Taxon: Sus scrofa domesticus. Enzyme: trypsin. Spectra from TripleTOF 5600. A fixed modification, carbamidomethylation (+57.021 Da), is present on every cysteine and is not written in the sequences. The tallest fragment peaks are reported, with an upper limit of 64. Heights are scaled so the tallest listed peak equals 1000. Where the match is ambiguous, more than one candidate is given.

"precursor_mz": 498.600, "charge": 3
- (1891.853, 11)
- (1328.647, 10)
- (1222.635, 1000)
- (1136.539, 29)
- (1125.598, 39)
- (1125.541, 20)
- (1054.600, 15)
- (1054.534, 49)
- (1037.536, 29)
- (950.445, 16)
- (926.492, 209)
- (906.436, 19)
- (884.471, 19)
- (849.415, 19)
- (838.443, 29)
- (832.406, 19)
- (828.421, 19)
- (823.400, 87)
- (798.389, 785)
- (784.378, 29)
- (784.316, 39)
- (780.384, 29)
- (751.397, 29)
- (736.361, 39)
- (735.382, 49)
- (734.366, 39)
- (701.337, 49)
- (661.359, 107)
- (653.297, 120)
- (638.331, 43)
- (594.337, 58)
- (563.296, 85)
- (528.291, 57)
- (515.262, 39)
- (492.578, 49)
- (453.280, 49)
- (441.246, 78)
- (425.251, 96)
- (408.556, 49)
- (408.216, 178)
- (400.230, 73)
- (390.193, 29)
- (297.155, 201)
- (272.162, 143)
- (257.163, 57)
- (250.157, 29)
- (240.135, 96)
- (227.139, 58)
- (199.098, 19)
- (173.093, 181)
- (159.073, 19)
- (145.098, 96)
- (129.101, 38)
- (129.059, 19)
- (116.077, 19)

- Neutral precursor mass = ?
  Neutral mass: 1492.778 Da; formula: (m/z − 1.00728) × 3.

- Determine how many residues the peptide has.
  The peptide is 13 residues long.

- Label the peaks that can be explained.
  y3 400.230
y4 515.262
y5 701.337
y6 798.389
y7 926.492
y8 1054.534
y9 1125.598
y9(2+) 563.296
y10(3+) 408.216
y11(2+) 661.359
b2 173.093
b3 272.162
b11 1222.635
y6-H2O 780.384
y8-NH3 1037.536
a2 145.098
int. QK 257.163
int. PAQ 297.155
int. PAQK 425.251

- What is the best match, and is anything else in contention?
  TAVPAQKPWDQPR 0.99